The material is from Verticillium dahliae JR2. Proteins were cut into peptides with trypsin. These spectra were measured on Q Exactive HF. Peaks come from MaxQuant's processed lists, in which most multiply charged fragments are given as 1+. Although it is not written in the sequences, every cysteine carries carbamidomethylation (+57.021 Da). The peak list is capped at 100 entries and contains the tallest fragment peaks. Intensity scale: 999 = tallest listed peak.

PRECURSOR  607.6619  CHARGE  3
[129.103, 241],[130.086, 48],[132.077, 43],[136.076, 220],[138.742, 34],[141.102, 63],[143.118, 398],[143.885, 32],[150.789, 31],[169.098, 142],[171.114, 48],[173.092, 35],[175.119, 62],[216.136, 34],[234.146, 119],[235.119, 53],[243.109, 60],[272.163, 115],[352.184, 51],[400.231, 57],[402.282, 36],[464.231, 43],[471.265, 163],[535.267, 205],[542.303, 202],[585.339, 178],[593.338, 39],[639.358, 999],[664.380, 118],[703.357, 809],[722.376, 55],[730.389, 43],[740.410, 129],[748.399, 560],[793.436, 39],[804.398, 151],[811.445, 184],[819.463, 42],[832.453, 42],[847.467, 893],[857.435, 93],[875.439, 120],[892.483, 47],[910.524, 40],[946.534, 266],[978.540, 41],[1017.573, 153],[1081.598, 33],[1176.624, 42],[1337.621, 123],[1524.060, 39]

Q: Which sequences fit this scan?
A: {"KTVAGGAYVVATPAAAAM[Oxidation]R": "confident"}

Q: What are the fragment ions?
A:
mz,ion
639.358,y7-64
847.467,b9
703.357,y7
748.399,b8
143.118,int(VA-28)
946.534,b10
136.076,imm Y
535.267,y5
542.303,y6-64
811.445,y9-64
585.339,b7
471.265,y5-64
1017.573,b11
804.398,y8
169.098,int(PA)
740.410,y8-64
875.439,y9
272.163,int(TVA)
857.435,y9-18
141.102,int(PA-28)
175.119,y1
400.231,y4-64
352.184,y7(2+)
171.114,int(VA)
464.231,y4
730.389,b8-18
173.092,int(AT)